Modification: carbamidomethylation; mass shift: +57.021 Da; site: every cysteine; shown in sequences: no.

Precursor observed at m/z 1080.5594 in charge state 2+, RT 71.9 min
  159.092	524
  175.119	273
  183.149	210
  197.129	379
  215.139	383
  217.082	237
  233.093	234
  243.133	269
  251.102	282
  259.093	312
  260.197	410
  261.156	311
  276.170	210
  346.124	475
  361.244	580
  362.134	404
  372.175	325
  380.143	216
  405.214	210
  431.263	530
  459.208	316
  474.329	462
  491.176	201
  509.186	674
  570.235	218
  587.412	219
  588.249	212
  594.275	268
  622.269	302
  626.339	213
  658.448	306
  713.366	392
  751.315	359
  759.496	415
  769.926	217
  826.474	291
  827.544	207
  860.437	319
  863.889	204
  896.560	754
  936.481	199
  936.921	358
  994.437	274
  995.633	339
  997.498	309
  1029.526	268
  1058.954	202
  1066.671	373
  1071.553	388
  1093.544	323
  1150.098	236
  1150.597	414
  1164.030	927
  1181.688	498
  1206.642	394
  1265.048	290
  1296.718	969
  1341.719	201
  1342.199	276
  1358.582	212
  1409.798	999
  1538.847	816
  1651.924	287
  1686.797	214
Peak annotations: 260.197 (y2); 361.244 (y3); 474.329 (y4); 587.412 (y5); 658.448 (y6); 759.496 (y7); 896.560 (y8); 995.633 (y9); 1066.671 (y10); 1181.688 (y11); 1296.718 (y12); 1409.798 (y13); 1538.847 (y14); 769.926 (y14++); 1651.924 (y15); 826.474 (y15++); 251.102 (b2); 380.143 (b3); 509.186 (b4); 622.269 (b5); 751.315 (b6); 1686.797 (b15); 233.093 (b2-H2O); 362.134 (b3-H2O); 491.176 (b4-H2O); 594.275 (a5); 1071.553 (p-H2O++); 197.129 (int. LT-H2O); 215.139 (int. LT); 217.082 (int. SE); 243.133 (int. EL); 259.093 (int. EE); 346.124 (int. SEE); 372.175 (int. EEL); 459.208 (int. SEEL)
Top hit: YSEELELDDAVHTAILTLK
Confidence in the match: near certain
Mods: none | Formula: C96H154N22O34 | Theoretical neutral mass: 2159.0998 Da | Cleavages seen: 16 of 18 | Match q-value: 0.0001 | Protein: Proteasome subunit alpha type (PSYICH_LOCUS2840, A0A9P0CMX5) | Organism: Psylliodes chrysocephalus | Observed mass: 2159.104 Da | Residues the ladder does not order: Y1-S2, L18-K19

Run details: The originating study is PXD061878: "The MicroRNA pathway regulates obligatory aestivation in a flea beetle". The sample was prepared from Psylliodes chrysocephalus. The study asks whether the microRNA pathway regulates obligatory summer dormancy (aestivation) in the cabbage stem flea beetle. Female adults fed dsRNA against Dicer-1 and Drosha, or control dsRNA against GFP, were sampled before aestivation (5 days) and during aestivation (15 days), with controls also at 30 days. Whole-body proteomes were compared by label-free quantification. Conditions of this sample: material: whole body, adult females (pool of 4). The digesting enzyme was trypsin. Instrument: Q Exactive; fragmentation: HCD.